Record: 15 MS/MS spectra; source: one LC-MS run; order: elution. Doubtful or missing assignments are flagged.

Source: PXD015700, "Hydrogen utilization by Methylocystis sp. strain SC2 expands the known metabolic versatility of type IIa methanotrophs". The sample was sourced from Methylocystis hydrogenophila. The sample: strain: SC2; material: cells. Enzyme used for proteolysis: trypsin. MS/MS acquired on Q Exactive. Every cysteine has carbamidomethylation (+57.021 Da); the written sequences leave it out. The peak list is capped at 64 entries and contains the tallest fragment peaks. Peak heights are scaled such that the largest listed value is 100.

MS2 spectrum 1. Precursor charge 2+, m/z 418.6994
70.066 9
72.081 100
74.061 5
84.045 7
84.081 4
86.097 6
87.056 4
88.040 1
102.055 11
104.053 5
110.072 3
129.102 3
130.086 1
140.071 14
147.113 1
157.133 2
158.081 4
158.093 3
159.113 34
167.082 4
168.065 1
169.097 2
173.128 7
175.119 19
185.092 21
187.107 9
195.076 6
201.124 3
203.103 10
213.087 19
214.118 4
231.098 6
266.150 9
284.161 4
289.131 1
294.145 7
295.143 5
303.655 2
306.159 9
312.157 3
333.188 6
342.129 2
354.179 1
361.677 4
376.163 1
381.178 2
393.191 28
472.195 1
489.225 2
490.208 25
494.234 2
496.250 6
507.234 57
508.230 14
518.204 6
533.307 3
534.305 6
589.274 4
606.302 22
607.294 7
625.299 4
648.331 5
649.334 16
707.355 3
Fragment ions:
ion	m/z
y1	175.12
y2	306.16
y3	393.19
y4	507.23
y5	606.30
y5^2	303.66
y6	707.36
y6^2	354.18
b2	231.10
y1-17	158.09
y2-17	289.13
y3-17	376.16
y4-18	489.23
y4-17	490.21
y5-17	589.27
y5-17^2	295.14
b2-18	213.09
b3-18	312.16
a1	102.06
a2	203.10
int(TV-28)	173.13
int(TV)	201.12
int(VN)	214.12
imm V	72.08
imm T	74.06
imm E-18	84.05
imm N	87.06
imm M	104.05
Proposed peptide: ETVNSMR
Match confidence: 98%
Competing matches: none
Calculated monoisotopic mass: 835.3858 Da
Intensity explained: 61%
Residues whose order the peaks leave open: none

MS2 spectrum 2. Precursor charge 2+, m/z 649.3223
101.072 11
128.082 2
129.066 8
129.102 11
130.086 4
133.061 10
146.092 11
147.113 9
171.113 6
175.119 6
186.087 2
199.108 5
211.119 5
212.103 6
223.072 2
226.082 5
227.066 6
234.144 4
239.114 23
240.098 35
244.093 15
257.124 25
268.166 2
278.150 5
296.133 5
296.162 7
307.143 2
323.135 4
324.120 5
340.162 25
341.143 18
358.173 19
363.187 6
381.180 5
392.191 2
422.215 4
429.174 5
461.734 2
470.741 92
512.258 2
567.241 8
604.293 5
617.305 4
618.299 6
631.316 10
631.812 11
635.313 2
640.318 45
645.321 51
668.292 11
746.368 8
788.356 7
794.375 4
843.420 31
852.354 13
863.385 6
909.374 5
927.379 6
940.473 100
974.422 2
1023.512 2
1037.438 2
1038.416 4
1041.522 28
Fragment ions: no ion series assigned
Proposed peptide: unassigned

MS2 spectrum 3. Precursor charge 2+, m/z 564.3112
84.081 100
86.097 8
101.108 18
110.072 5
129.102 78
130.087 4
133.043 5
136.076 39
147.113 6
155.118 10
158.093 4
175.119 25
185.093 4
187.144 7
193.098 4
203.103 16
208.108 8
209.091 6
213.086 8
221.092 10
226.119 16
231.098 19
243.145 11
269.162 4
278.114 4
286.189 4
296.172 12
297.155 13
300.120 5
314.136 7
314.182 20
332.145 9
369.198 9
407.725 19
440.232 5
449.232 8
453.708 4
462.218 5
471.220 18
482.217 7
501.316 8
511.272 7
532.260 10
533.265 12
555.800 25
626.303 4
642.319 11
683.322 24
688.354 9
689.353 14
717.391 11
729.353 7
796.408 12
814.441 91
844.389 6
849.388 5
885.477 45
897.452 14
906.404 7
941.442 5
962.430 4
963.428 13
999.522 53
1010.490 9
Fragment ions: no ion series assigned
Proposed peptide: unassigned

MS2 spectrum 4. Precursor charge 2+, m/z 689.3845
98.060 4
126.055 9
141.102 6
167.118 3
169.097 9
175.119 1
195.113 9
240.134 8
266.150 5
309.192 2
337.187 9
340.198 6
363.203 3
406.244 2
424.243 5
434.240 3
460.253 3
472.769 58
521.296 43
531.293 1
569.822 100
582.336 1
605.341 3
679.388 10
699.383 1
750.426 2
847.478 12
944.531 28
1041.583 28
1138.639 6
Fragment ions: no ion series assigned
Proposed peptide: no reliable match

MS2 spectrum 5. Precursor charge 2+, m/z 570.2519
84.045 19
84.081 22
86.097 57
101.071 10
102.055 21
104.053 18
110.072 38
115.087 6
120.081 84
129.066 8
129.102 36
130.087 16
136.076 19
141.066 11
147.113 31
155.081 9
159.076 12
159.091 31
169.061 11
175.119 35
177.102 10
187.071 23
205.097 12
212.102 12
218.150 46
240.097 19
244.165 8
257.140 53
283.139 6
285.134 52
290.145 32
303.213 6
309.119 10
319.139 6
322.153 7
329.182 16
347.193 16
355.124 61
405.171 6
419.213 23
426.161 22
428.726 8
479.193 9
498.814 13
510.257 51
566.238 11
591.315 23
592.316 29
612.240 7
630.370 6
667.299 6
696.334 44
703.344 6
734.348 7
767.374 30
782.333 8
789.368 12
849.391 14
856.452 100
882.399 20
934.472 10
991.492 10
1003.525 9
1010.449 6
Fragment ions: no ion series assigned
Proposed peptide: no reliable match

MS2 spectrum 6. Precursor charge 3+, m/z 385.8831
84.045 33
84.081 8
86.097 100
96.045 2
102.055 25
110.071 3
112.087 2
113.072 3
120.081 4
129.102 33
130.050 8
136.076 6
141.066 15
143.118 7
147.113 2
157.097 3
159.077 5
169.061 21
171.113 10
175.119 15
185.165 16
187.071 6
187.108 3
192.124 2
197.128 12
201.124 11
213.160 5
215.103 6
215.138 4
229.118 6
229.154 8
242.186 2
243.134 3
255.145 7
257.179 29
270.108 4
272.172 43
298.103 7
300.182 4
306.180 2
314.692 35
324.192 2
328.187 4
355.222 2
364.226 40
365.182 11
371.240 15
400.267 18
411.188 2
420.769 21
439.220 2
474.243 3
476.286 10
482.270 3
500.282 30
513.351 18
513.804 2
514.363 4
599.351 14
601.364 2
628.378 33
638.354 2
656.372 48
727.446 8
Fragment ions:
ion	m/z
y1	175.12
y2	272.17
y3	400.27
y4	513.35
y4^2	257.18
y5	628.38
y5^2	314.69
y6	727.45
y6^2	364.23
y7^2	420.77
y9^2	513.80
b2	187.07
y2-17	255.15
y3-17^2	192.12
y5-17^2	306.18
y6-18^2	355.22
y8-18^2	476.29
b2-18	169.06
b3-18	298.10
b4-18	411.19
a1	102.06
a2	159.08
int(LV-28)	185.17
int(VD-28)	187.11
int(DL-28)	201.12
int(LV)	213.16
int(VD)	215.10
int(EL-28)	215.14
int(DL)	229.12
int(LK)	242.19
int(EL)	243.13
int(LVD)	328.19
imm E-18	84.05
imm K-17	84.08
imm L/I	86.10
imm R-17	112.09
Proposed peptide: EGELVDLKPR
Match confidence: 99%
Competing matches: none
Calculated monoisotopic mass: 1154.6295 Da
Intensity explained: 68%
Residues whose order the peaks leave open: none

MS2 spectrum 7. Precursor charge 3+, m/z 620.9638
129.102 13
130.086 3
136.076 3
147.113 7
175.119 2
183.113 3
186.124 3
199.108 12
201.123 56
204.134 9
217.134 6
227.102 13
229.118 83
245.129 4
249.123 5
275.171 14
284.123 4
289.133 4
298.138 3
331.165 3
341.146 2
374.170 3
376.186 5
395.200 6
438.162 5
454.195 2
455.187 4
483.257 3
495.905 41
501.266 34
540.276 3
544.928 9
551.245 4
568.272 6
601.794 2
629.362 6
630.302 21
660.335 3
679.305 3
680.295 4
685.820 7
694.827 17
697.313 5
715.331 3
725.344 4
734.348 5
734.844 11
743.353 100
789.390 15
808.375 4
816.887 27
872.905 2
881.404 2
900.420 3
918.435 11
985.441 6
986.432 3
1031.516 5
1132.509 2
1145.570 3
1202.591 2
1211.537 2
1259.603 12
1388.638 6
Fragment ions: no ion series assigned
Proposed peptide: unassigned

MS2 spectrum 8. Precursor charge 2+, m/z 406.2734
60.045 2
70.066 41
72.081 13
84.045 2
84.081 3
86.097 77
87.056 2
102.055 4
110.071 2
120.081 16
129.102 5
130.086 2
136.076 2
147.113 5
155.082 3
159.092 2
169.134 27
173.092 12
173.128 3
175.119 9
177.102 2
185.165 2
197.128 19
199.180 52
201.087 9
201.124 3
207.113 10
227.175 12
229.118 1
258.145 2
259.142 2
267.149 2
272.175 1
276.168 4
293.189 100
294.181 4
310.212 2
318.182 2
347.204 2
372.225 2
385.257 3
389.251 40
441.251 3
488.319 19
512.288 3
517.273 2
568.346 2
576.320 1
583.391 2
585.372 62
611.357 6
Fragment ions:
ion	m/z
y1	175.12
y2	276.17
y3	389.25
y4	488.32
y5	585.37
y5^2	293.19
b2	227.18
y2-17	259.14
y3-17	372.23
y5-17	568.35
a2	199.18
int(PV-28)	169.13
int(PV)	197.13
int(LPV)	310.21
imm P	70.07
imm V	72.08
imm L/I	86.10
Proposed peptide: LLPVITR
Match confidence: 85%
Competing matches: none
Calculated monoisotopic mass: 810.5327 Da
Intensity explained: 79%
Residues whose order the peaks leave open: none

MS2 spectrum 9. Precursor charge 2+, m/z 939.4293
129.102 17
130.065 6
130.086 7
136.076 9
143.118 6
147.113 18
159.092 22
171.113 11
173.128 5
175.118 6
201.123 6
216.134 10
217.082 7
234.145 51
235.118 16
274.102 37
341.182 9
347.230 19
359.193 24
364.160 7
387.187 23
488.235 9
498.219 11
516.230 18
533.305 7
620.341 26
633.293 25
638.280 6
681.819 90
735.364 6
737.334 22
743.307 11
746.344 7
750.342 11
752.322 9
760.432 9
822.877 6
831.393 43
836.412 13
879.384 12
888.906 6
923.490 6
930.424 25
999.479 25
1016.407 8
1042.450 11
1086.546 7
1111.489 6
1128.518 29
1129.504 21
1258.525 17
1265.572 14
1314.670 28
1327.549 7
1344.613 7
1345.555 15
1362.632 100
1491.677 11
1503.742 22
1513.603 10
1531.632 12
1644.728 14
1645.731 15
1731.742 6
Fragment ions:
ion	m/z
y1	147.11
y2	234.15
y3	347.23
y4	533.31
y5	620.34
y6	735.36
y7	836.41
y8	999.48
y9	1128.52
y10	1265.57
y10^2	633.29
y11	1362.63
y11^2	681.82
y12	1491.68
y12^2	746.34
y14^2	831.39
y15^2	888.91
b2	217.08
b3	274.10
b4	387.19
b5	516.23
b7	750.34
b8	879.38
b9	1042.45
b11	1258.53
b12	1345.56
b13	1531.63
b14	1644.73
b15	1731.74
y1-18	129.10
y1-17	130.09
y2-18	216.13
y9-17	1111.49
y11-18	1344.61
y12-18^2	737.33
b5-18	498.22
b12-18	1327.55
a4	359.19
a5	488.24
p-18^2	930.42
int(GL-28)	143.12
int(GL)	171.11
int(LS-28)	173.13
int(LS)	201.12
int(PH)	235.12
int(EPH)	364.16
imm Y	136.08
imm W	159.09
b14 isotope	1645.73
Proposed peptide: TDGLEPHEYTDSWLSK
Match confidence: 99%
Competing matches: none
Calculated monoisotopic mass: 1876.8479 Da
Intensity explained: 85%
Residues whose order the peaks leave open: none

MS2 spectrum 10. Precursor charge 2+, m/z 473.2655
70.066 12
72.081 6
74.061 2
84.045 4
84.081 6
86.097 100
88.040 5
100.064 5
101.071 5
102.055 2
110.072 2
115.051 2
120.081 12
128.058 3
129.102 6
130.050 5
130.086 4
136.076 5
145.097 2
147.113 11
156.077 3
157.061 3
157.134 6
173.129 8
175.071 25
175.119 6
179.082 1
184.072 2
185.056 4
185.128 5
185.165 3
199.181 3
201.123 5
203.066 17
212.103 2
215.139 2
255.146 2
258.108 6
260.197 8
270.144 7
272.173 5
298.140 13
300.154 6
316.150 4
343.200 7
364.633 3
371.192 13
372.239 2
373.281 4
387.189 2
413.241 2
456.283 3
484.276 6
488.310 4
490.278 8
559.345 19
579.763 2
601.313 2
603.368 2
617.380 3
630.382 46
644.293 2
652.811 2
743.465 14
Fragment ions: no ion series assigned
Proposed peptide: not identified

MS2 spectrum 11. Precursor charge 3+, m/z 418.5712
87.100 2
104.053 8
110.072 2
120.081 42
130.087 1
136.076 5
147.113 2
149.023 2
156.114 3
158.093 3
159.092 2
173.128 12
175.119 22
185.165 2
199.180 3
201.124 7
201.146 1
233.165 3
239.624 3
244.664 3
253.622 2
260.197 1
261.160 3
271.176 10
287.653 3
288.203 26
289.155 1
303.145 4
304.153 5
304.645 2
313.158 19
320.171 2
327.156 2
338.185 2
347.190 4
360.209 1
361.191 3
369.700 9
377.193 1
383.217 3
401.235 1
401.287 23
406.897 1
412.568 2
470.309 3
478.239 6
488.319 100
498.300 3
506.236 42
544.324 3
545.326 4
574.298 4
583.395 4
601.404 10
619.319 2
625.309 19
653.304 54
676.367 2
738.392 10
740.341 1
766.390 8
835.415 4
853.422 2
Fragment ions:
ion	m/z
y1	175.12
y2	288.20
y3	401.29
y3^2	201.15
y4	488.32
y4^2	244.66
y5	601.40
b2	320.17
b3	377.19
b4	506.24
b4^2	253.62
b5	653.30
b5^2	327.16
b6	766.39
b7	853.42
y1-17	158.09
y2-17	271.18
y4-18	470.31
y5-18	583.40
b2-17	303.15
b7-18	835.42
a4	478.24
a5	625.31
a6	738.39
p-18^3	412.57
int(LS-28)	173.13
int(LS)	201.12
int(FL-28)	233.17
int(FL)	261.16
imm F	120.08
imm Y	136.08
Proposed peptide: YRGEFLSLIR
Match confidence: 99%
Competing matches: none
Calculated monoisotopic mass: 1252.6928 Da
Intensity explained: 81%
Residues whose order the peaks leave open: Y1-R2

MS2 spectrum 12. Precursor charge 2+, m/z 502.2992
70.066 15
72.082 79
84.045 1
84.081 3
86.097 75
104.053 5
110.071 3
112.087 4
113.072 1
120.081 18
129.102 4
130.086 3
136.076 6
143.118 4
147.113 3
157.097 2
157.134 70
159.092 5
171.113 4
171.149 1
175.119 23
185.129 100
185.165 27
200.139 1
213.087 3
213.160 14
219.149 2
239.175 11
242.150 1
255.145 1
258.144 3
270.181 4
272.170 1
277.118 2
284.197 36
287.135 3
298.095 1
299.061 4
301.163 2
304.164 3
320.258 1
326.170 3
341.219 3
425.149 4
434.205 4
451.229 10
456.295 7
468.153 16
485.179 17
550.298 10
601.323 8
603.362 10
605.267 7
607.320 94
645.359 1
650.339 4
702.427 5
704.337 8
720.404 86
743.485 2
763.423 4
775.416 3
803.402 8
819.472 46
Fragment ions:
ion	m/z
y1	175.12
y4	550.30
y5	607.32
y5^2	304.16
y6	720.40
y7	819.47
b2	185.13
b3	284.20
a2	157.13
int(LG-28)	143.12
int(LG)	171.11
int(LV-28)	185.17
int(LV)	213.16
int(VLG)	270.18
imm V	72.08
imm L/I	86.10
imm R-17	112.09
imm F	120.08
Proposed peptide: ALVLGIFDR
Match confidence: 70%
Competing matches: none

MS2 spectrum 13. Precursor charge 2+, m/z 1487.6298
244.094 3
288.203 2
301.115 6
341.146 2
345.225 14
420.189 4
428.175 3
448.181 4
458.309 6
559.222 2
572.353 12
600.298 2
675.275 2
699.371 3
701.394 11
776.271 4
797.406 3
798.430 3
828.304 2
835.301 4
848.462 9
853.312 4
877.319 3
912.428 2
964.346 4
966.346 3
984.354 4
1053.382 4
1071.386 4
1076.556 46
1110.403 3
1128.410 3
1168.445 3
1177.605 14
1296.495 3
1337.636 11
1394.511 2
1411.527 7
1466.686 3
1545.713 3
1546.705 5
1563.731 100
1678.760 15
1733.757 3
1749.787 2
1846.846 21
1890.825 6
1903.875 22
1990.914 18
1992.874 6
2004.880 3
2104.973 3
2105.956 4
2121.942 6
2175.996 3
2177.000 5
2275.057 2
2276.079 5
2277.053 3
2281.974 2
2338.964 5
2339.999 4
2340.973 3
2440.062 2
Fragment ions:
ion	m/z
y2	288.20
y3	345.23
y4	458.31
y5	572.35
y6	701.39
y7	848.46
y9	1076.56
y10	1177.61
y11	1337.64
y12	1466.69
y13	1563.73
y14	1678.76
y15	1749.79
y16	1846.85
y17	1903.88
y18	1990.91
y19	2121.94
y20	2281.97
y22	2440.06
b2	244.09
b3	301.12
b4	448.18
b8	853.31
b9	984.35
b10	1071.39
b11	1128.41
b13	1296.50
b14	1411.53
y13-18	1545.71
y13-17	1546.71
b7-18	675.28
b8-18	835.30
b9-18	966.35
b10-18	1053.38
b11-18	1110.40
b14-17	1394.51
a4	420.19
int(GPAD)	341.15
Proposed peptide: DQGFSTGCMSGPADPECTPMFENLGLR
Match confidence: 99%
Competing matches: none
Calculated monoisotopic mass: 2973.2402 Da
Intensity explained: 81%
Residues whose order the peaks leave open: D1-Q2, T6-G7, P19-M20, L26-R27

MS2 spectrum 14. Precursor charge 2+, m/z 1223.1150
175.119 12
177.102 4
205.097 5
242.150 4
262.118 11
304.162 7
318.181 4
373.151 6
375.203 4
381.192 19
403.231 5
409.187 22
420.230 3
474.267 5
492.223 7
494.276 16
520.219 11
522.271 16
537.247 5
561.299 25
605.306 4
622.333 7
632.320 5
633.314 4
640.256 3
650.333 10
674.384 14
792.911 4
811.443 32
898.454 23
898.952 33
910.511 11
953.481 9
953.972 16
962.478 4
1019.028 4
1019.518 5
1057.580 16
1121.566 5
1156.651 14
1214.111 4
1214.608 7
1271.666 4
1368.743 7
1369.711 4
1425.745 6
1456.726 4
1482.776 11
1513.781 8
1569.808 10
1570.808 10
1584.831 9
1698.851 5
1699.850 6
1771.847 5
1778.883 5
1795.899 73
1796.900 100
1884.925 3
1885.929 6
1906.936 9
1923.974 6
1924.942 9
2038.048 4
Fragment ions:
ion	m/z
y1	175.12
y2	304.16
y3	403.23
y4	474.27
y5	561.30
y6	674.38
y7	811.44
y8	910.51
y9	1057.58
y10	1156.65
y11	1271.67
y12	1368.74
y13	1425.75
y14	1482.78
y15	1569.81
y16	1698.85
y17	1795.90
y17^2	898.45
y18	1923.97
y18^2	962.48
y19^2	1019.03
b2	205.10
b3	262.12
b4	409.19
b5	522.27
b6	650.33
b17	1771.85
b18	1884.93
y17-17	1778.88
y18-17	1906.94
y18-18^2	953.48
y18-17^2	953.97
b6-18	632.32
a2	177.10
a4	381.19
a5	494.28
a6	622.33
p-18^2	1214.11
p-17^2	1214.61
int(IQ)	242.15
int(GFI)	318.18
y17^2 isotope	898.95
y15 isotope	1570.81
y16 isotope	1699.85
y17 isotope	1796.90
b18 isotope	1885.93
Proposed peptide: GFGFIQPESGGPDVFVHISAVER
Match confidence: 99%
Competing matches: none
Calculated monoisotopic mass: 2444.2125 Da
Intensity explained: 87%
Residues whose order the peaks leave open: G1-F2

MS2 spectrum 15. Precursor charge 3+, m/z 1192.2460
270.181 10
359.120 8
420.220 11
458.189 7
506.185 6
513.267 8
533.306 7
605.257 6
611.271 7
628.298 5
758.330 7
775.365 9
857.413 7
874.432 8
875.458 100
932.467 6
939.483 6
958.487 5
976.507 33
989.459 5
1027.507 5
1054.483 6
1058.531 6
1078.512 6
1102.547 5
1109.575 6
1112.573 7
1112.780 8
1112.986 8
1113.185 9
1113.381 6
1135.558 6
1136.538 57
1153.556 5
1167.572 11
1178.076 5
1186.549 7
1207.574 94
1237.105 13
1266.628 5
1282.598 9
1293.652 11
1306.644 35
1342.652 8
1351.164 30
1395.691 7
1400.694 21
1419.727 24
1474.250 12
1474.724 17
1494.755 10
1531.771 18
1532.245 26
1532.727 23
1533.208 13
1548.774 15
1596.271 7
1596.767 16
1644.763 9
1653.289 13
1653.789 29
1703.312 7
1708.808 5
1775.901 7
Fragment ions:
ion	m/z
y4	420.22
y5	533.31
y9	875.46
y10	976.51
y11	1136.54
y12	1207.57
y13	1306.64
y14	1419.73
y15	1548.77
y17	1775.90
y23^2	1237.11
y24^2	1293.65
y25^2	1351.16
y26^2	1400.69
y29^2	1596.27
y30^2	1653.29
b3	270.18
b5	513.27
b6	628.30
b7	775.37
b8	874.43
b9	989.46
b10	1102.55
b19^2	1078.51
y22-17^2	1178.08
y25-17^2	1342.65
b6-17	611.27
b7-17	758.33
b8-17	857.41
int(NED)	359.12
int(VNED)	458.19
y29^2 isotope	1596.77
y30^2 isotope	1653.79
Proposed peptide: GIVNEDFVDLTQETTHNLELVACTPSSALGSTR
Match confidence: 99%
Competing matches: none
Calculated monoisotopic mass: 3573.7257 Da
Intensity explained: 69%
Residues whose order the peaks leave open: G1-V3, T11-H16, N17-L18, P25-A28, G30-R33